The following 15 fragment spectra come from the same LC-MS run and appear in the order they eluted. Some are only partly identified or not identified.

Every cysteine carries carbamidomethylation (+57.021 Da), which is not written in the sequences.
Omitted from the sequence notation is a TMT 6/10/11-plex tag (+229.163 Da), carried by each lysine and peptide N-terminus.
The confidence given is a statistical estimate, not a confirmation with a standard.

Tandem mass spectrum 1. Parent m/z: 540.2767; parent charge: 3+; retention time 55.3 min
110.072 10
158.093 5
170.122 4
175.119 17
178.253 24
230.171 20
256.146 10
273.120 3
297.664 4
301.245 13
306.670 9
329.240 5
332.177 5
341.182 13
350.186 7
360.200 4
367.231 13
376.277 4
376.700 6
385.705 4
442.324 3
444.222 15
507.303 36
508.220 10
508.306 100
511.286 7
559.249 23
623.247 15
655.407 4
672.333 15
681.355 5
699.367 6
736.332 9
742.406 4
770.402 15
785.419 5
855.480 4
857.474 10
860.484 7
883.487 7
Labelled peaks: {"y1": 175.119, "y4": 508.220, "y5": 623.247, "y6": 736.332, "b2": 511.286, "b2 2+": 256.146, "b3 2+": 306.670, "b4": 699.367, "b4 2+": 350.186, "b5": 770.402, "b5 2+": 385.705, "b6": 883.487, "y1-NH3": 158.093, "y2-NH3": 273.120, "y4-CH4SO": 444.222, "y5-CH4SO": 559.249, "y6-CH4SO": 672.333, "y7-CH4SO": 785.419, "b3-H2O 2+": 297.664, "b4-H2O": 681.355, "b4-H2O 2+": 341.182, "b5-H2O 2+": 376.700, "a5": 742.406, "H immonium": 110.072, "intact tag": 230.171}
Proposed peptide: H[+15.9949]QTSALIDAM[+15.9949]DR (prob. 0.45) or other (prob. 0.55)

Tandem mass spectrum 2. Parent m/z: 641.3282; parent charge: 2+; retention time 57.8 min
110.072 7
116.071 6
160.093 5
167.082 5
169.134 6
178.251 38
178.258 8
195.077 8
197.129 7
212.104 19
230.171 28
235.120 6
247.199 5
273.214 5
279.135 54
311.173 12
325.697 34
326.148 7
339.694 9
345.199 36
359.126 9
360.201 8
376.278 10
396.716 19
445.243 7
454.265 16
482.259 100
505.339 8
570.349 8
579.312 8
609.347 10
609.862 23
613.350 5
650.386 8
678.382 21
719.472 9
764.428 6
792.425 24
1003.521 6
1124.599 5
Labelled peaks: {"y2": 279.135, "b1": 345.199, "b2": 482.259, "b3": 579.312, "b4": 678.382, "b4 2+": 339.694, "b5": 792.425, "b5 2+": 396.716, "b6 2+": 445.243, "b7": 1003.521, "a2": 454.265, "a4": 650.386, "a5": 764.428, "internal-PV-CO": 169.134, "internal-PV": 197.129, "internal-NP": 212.104, "internal-HP": 235.120, "internal-PVN": 311.173, "internal-NPN": 326.148, "H immonium": 110.072, "intact tag": 230.171}
Proposed peptide: DHPVNPNPY (prob. 0.99)
Mods: only the fixed ones; Protein match: Ni/Fe-hydrogenase, b-type cytochrome subunit (Dhaf_2741, B8FWF5); Organism: Desulfitobacterium hafniense

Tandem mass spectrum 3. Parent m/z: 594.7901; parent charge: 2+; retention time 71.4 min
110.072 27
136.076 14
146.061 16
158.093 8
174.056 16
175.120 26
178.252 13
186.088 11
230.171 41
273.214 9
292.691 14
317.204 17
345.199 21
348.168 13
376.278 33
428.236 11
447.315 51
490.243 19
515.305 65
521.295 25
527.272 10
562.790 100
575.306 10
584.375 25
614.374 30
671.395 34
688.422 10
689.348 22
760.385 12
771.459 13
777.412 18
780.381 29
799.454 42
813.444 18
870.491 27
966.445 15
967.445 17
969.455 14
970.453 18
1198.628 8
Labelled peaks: {"y1": 175.120, "b1": 345.199, "y1-NH3": 158.093, "y2-NH3": 348.168, "y6-CH4SO": 780.381, "b2-CH4SO": 428.236, "b3-CH4SO": 575.306, "b4-CH4SO": 689.348, "b5-CH4SO": 760.385, "a1": 317.204, "prec-CH4SO 2+": 562.790, "intact tag": 230.171}
Proposed peptide: DM[+15.9949]FNAW[+3.9949]R (prob. 0.30) or other (prob. 0.70)

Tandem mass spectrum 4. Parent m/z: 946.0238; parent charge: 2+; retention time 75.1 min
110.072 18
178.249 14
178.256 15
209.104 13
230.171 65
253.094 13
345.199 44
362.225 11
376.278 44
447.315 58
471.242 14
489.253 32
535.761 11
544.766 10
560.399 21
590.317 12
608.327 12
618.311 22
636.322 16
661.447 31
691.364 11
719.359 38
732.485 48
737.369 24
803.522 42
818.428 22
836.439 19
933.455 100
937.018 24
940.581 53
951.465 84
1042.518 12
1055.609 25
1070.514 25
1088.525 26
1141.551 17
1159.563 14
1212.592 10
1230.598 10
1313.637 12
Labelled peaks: no ion series assigned
Proposed peptide: unassigned

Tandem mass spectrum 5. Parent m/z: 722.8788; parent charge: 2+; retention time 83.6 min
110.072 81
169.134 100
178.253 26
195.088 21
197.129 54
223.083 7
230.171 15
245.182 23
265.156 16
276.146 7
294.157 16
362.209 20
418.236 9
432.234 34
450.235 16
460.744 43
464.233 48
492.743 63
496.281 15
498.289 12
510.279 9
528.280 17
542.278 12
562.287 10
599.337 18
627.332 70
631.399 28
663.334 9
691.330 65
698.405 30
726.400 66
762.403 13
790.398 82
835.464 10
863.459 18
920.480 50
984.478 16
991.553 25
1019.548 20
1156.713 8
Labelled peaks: {"y2": 265.156, "y3": 362.209, "b3": 562.287, "b4": 691.330, "b5": 790.398, "b6 2+": 464.233, "b7": 984.478, "b7 2+": 492.743, "b8 2+": 542.278, "b3-CH4SO": 498.289, "b4-CH4SO": 627.332, "b5-CH4SO": 726.400, "b6-CH4SO": 863.459, "b7-CH4SO": 920.480, "b8-CH4SO": 1019.548, "a4": 663.334, "a5": 762.403, "internal-VHG": 294.157, "H immonium": 110.072, "intact tag": 230.171}
Proposed peptide: M[+15.9949]GQEVHGVPVF (prob. 0.99)
Mods: oxidation on M1; Protein match: CoA-binding domain protein (Dhaf_3087, B8G049); Organism: Desulfitobacterium hafniense

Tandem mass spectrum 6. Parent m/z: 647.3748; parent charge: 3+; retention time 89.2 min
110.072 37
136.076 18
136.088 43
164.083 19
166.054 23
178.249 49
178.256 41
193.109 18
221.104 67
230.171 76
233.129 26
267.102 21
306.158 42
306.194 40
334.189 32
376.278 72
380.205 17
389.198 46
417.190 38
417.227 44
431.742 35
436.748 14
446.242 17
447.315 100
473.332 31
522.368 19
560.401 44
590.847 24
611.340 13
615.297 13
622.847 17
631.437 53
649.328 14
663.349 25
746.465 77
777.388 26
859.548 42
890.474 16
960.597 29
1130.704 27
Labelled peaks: {"y1": 376.278, "y2": 447.315, "y3": 560.401, "b3": 649.328, "b4": 777.388, "b4 2+": 389.198, "b5": 890.474, "H immonium": 110.072, "Y immonium": 136.076, "intact tag": 230.171}
Proposed peptide: HEH[+15.9949]QIVLDYIAK (prob. 0.35) or H[+15.9949]EHQIVLDYIAK (prob. 0.35) or other (prob. 0.30)

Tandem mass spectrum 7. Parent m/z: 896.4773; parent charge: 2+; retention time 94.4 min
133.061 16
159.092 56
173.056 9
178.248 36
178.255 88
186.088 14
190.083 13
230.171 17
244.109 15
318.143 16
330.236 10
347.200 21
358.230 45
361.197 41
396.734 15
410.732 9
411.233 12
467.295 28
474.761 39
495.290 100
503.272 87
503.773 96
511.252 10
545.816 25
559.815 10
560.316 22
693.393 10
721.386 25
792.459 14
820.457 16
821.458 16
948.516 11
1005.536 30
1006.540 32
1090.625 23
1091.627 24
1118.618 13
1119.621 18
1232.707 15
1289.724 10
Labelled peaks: {"y1": 133.061, "y2": 190.083, "y4": 318.143, "b1": 358.230, "b2": 495.290, "b4": 721.386, "b5": 820.457, "b6": 948.516, "b7": 1005.536, "b7 2+": 503.272, "b8": 1118.618, "b8 2+": 559.815, "y2-NH3": 173.056, "a1": 330.236, "a2": 467.295, "a4": 693.393, "a5": 792.459, "a8": 1090.625, "internal-QG": 186.088, "internal-GW": 244.109, "internal-PEVQG": 511.252, "W immonium": 159.092, "intact tag": 230.171, "b7 2+ isotope": 503.773, "b5 isotope": 821.458, "b7 isotope": 1006.540, "a8 isotope": 1091.627, "b8 isotope": 1119.621}
Proposed peptide: QHPEVQGILGWAGGN (prob. 0.99)
Mods: only the fixed ones; Protein match: 4-hydroxy-3-methylbut-2-enyl diphosphate reductase (ispH, B8G2Q3); Organism: Desulfitobacterium hafniense

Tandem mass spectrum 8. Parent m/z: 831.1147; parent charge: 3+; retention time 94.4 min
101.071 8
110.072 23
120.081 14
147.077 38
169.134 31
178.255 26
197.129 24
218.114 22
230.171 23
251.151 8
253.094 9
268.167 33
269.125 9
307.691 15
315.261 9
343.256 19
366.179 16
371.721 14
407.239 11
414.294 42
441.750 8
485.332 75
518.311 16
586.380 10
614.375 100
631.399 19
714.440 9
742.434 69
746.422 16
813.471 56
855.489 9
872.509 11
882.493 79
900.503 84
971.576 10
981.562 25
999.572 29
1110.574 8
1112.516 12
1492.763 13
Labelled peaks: {"y1": 147.077, "y2": 218.114, "y10": 1112.516, "y14": 1492.763, "b1": 343.256, "b2": 414.294, "b3": 485.332, "b4": 614.375, "b5": 742.434, "b6": 813.471, "b7": 900.503, "b8": 999.572, "b7-H2O": 882.493, "b8-H2O": 981.562, "a1": 315.261, "a4": 586.380, "a5": 714.440, "a7": 872.509, "a8": 971.576, "internal-VP-CO": 169.134, "internal-VP": 197.129, "internal-LH": 251.151, "internal-DH": 253.094, "internal-PVA": 268.167, "internal-HLD": 366.179, "internal-PVALH": 518.311, "internal-PVALHL": 631.399, "Q immonium": 101.071, "H immonium": 110.072, "F immonium": 120.081, "intact tag": 230.171}
Proposed peptide: LAAEQASVPVALHLDHGTSFAQ (prob. 0.99)
Mods: only the fixed ones; Protein match: Fructose-1,6-bisphosphate aldolase, class II (Dhaf_4839, B8FZ82); Organism: Desulfitobacterium hafniense

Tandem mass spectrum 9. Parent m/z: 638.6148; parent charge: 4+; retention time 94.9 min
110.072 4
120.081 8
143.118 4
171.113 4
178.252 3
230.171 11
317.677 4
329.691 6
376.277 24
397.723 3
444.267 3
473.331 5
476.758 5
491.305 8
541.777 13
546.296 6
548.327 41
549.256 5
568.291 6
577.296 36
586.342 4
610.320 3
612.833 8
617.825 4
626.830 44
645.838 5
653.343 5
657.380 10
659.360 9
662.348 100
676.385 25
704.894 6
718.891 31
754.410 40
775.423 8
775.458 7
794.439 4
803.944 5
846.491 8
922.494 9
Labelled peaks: no ion series assigned
Proposed peptide: not identified

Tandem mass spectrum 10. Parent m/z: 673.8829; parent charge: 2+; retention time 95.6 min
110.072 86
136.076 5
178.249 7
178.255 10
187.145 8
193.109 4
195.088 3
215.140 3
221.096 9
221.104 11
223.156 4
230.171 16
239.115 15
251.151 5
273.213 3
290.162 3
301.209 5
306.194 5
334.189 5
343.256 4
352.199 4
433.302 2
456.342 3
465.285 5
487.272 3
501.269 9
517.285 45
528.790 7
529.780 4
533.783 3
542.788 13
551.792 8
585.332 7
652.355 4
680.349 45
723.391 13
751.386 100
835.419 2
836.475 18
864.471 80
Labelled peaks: {"b1": 301.209, "b3": 517.285, "b4": 680.349, "b5": 751.386, "b6": 864.471, "b7 2+": 501.269, "b8 2+": 551.792, "y4-H2O": 465.285, "b8-H2O 2+": 542.788, "a1": 273.213, "a4": 652.355, "a5": 723.391, "a6": 836.475, "internal-TI-CO": 187.145, "internal-TI": 215.140, "internal-HT-H2O": 221.104, "internal-LH-CO": 223.156, "internal-HT": 239.115, "internal-LH": 251.151, "internal-LHT-H2O": 334.189, "internal-LHT": 352.199, "H immonium": 110.072, "Y immonium": 136.076, "intact tag": 230.171}
Proposed peptide: ATDYALHTIL (prob. 0.99)
Mods: only the fixed ones; Protein match: Transcriptional regulator, BadM/Rrf2 family (Dhaf_0818, B8FWZ5); Organism: Desulfitobacterium hafniense

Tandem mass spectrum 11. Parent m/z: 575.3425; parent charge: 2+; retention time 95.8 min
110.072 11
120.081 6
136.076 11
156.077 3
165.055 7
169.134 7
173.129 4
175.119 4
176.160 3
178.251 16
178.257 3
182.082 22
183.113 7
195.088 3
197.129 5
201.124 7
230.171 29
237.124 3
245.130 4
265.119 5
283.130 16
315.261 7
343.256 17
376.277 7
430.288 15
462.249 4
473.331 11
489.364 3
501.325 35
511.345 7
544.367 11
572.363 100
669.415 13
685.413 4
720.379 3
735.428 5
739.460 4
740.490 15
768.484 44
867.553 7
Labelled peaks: {"y1": 182.082, "y2": 283.130, "b1": 343.256, "b2": 430.288, "b3": 501.325, "b4": 572.363, "b5": 669.415, "b6": 768.484, "b7": 867.553, "y2-H2O": 265.119, "a1": 315.261, "a3": 473.331, "a4": 544.367, "a6": 740.490, "internal-PV-CO": 169.134, "internal-VT-CO": 173.129, "internal-VT-H2O": 183.113, "internal-PV": 197.129, "internal-VT": 201.124, "Y immonium": 136.076, "intact tag": 230.171}
Proposed peptide: LSAAPVVTY (prob. 0.99)
Mods: only the fixed ones; Protein match: UDP-N-acetylmuramoyl-L-alanyl-D-glutamate--2,6-diaminopimelate ligase (murE, B8FT61); Organism: Desulfitobacterium hafniense

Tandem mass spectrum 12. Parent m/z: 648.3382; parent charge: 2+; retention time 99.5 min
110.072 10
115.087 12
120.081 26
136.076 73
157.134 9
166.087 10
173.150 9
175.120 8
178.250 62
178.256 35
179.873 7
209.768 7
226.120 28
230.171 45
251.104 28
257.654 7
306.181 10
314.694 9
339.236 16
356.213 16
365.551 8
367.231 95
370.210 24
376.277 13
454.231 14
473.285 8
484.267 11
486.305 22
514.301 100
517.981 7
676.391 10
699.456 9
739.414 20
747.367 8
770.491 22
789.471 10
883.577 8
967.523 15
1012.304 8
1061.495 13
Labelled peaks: {"y1": 166.087, "b1": 367.231, "b2": 514.301, "b4": 739.414, "b4 2+": 370.210, "b6": 967.523, "b6 2+": 484.267, "a1": 339.236, "a2": 486.305, "internal-PQ": 226.120, "internal-PQID": 454.231, "H immonium": 110.072, "F immonium": 120.081, "Y immonium": 136.076, "intact tag": 230.171}
Proposed peptide: HFPQIDYF (prob. 0.95)
Mods: only the fixed ones; Protein match: Uroporphyrinogen decarboxylase (URO-D) domain-containing protein (Dhaf_1897, B8FQP8); Organism: Desulfitobacterium hafniense

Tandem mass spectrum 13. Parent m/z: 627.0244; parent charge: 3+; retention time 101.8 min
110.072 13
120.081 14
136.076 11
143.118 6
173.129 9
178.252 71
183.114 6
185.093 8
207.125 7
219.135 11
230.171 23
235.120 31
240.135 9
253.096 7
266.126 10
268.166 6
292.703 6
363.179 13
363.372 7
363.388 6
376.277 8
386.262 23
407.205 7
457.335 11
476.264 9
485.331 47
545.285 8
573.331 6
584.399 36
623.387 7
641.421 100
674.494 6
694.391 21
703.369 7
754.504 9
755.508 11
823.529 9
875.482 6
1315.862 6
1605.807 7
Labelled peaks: {"y2": 219.135, "y6": 694.391, "b2": 386.262, "b3": 485.331, "b4": 584.399, "b5": 641.421, "b6": 754.504, "b7-H2O": 823.529, "a3": 457.335, "internal-PH-CO": 207.125, "internal-PH": 235.120, "internal-HQ": 266.126, "internal-PHQ": 363.179, "internal-PHQL": 476.264, "H immonium": 110.072, "intact tag": 230.171}
Proposed peptide: GVVVGLSSAADPHQLSL (prob. 0.90)
Mods: only the fixed ones; Protein match: Uncharacterized protein (Dhaf_4042, B8FT36); Organism: Desulfitobacterium hafniense

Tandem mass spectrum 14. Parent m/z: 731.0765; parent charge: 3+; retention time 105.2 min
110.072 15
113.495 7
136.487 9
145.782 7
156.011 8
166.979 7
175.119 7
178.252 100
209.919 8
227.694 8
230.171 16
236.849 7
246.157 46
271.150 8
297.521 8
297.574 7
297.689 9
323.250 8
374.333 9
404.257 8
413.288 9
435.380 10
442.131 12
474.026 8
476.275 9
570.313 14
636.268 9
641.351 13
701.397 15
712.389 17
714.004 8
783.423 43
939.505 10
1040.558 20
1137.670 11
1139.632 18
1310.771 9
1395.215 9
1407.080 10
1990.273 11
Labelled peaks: {"y1": 175.119, "y2": 246.157, "y6": 701.397, "y8": 939.505, "b3": 570.313, "b4": 641.351, "b5": 712.389, "b6": 783.423, "b9": 1040.558, "b10": 1139.632, "H immonium": 110.072, "intact tag": 230.171}
Proposed peptide: PQDAAAISGVLTHINLDAR (prob. 0.99)
Mods: only the fixed ones; Protein match: RNAP delta factor (Dhaf_4845, B8FZ88); Organism: Desulfitobacterium hafniense

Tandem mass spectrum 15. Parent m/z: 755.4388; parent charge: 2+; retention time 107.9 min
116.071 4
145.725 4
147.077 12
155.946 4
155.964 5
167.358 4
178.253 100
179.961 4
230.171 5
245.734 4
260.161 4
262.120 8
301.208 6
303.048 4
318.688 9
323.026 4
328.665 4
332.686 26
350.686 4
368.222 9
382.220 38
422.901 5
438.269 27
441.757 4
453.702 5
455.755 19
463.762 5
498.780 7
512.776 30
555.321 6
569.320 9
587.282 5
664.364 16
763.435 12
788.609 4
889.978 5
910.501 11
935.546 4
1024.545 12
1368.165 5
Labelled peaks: {"y1": 147.077, "y2": 260.161, "b1": 301.208, "b2": 438.269, "b4": 664.364, "b5": 763.435, "b5 2+": 382.220, "b6": 910.501, "b6 2+": 455.755, "b7": 1024.545, "b7 2+": 512.776, "b8 2+": 569.320, "internal-FN": 262.120, "internal-PEVFN": 587.282, "intact tag": 230.171}
Proposed peptide: AHPEVFNILLQ (prob. 0.99)
Mods: only the fixed ones; Protein match: ATPase AAA-2 domain protein (Dhaf_0389, B8G1T3); Organism: Desulfitobacterium hafniense

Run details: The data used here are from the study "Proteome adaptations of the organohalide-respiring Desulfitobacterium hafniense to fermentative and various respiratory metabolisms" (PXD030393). Taxonomy: Desulfitobacterium hafniense DCB-2. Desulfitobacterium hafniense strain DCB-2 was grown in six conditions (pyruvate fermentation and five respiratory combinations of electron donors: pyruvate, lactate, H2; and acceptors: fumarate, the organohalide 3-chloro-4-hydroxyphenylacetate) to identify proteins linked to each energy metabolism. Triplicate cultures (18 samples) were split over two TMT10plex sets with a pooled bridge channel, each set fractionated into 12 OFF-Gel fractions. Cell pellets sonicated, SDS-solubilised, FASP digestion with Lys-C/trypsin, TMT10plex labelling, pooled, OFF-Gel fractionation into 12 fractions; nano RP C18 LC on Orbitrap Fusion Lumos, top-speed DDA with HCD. The sample: strain: DCB-2; material: cells; extract: OFF-Gel peptide fraction; fraction: 04. Proteins were cut into peptides with trypsin. Tandem mass spectra were obtained on Orbitrap Fusion Lumos by means of HCD fragmentation.